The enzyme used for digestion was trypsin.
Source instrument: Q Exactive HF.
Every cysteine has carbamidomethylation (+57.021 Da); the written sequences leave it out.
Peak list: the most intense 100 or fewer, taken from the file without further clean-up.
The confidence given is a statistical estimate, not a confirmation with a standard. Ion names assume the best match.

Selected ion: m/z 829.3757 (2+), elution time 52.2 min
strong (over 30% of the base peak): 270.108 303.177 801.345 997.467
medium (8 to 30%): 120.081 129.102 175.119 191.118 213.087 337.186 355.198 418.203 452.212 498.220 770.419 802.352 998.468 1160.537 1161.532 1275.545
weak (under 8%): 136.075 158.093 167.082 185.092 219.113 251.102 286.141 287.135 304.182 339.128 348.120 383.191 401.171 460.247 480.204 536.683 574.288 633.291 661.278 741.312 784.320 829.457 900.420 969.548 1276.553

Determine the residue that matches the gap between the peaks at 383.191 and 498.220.
Between the peaks lies a gap of 115.029, matching aspartate (D), for which the residue mass is 115.027.

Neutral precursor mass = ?
M = (m/z − 1.00728) × 2 = 1656.737 Da.

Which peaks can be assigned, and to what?
136.075 immonium Y; 158.093 y1-17; 175.119 y1; 185.092 a2; 213.087 b2; 270.108 b3; 286.141 int. DGI; 303.177 y3; 304.182 y3 M+1; 355.198 a4; 383.191 b4; 401.171 y8^2; 418.203 y4; 480.204 b5-18; 498.220 b5; 633.291 a6; 661.278 b6; 784.320 y8-17; 801.345 y8; 802.352 y8 M+1; 900.420 y9; 997.467 y10; 998.468 y10 M+1; 1160.537 y11; 1161.532 y11 M+1; 1275.545 y12; 1276.553 y12 M+1

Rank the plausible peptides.
PDGIDYPVPGNDDAGR
Estimated confidence: 99%

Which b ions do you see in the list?
b2, b3, b4, b5 and b6.